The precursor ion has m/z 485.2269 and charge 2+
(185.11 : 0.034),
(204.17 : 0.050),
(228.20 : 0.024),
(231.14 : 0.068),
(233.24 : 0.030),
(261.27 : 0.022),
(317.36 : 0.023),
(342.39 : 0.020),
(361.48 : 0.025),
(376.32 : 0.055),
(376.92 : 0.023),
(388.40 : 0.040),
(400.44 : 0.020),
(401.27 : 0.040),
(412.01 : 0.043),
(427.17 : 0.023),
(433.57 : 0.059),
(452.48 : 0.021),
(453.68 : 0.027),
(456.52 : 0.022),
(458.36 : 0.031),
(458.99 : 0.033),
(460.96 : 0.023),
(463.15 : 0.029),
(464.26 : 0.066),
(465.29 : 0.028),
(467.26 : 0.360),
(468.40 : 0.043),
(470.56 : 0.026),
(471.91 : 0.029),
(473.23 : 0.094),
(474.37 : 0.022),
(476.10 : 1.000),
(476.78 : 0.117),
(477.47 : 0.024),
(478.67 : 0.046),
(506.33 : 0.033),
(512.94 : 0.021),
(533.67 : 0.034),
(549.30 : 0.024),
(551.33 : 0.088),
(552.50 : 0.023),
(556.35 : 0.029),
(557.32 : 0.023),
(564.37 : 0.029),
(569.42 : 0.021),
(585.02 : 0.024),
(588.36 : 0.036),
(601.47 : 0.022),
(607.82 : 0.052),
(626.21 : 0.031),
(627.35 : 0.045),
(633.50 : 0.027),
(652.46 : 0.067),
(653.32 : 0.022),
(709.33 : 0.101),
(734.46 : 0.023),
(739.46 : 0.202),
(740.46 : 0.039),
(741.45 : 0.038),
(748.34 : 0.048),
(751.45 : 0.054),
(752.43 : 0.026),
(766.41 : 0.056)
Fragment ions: y2 at 204.17, y3 at 317.36, y4 at 388.40, y5 at 551.33, y6 at 652.46, y7 at 739.46, b2 at 231.14, b7 at 766.41, b4-H2O at 401.27, b7-H2O at 748.34, precursor-H2O²⁺ at 476.10, y5+i at 552.50, y7+i at 740.46
Putative peptide: DDSTYALGK, 0.90
Calculated monoisotopic mass: 968.4451 Da
Precursor mass error: -6.0 ppm
Bonds covered: 6 of 8
Precursor neutral mass: 968.439 Da

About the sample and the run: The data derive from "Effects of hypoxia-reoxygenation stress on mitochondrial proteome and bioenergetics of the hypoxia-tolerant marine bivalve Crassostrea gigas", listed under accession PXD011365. Source organism: Magallana gigas. The sample: material: gill mitochondria; extract: phosphoprotein-enriched mitochondrial proteins. Proteins were digested with trypsin. Expect fragment mass errors of up to 0.5 m/z.